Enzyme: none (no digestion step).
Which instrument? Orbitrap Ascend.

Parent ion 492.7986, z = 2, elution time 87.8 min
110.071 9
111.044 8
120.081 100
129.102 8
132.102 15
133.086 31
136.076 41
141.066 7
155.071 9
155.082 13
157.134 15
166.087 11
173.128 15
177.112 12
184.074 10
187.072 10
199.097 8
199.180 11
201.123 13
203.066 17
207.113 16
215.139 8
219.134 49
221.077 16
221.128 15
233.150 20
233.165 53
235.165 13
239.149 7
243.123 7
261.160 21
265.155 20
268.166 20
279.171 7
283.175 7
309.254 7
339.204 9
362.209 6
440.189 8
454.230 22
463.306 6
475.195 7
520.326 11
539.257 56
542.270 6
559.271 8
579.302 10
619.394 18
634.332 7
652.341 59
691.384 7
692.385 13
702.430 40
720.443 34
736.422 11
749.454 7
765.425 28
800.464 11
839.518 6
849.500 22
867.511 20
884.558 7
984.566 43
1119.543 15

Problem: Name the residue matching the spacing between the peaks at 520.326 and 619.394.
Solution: It works out to 99.068, which fits valine (V) (residue mass 99.068).

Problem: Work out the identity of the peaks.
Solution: 120.081: immonium F, 702.430: b7-H2O+, 720.443: b7+, 849.500: b8-H2O+, 265.155: y2+, 867.511: b8+, 619.394: b6+, 199.180: a2+, 520.326: b5+, 110.071: immonium H, 839.518: a8+, 463.306: b4+

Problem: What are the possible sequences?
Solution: {"LLVHGVTFV": "99%"}

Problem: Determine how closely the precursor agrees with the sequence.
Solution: Referenced to the computed m/z of 492.7975, the error is +2.3 ppm.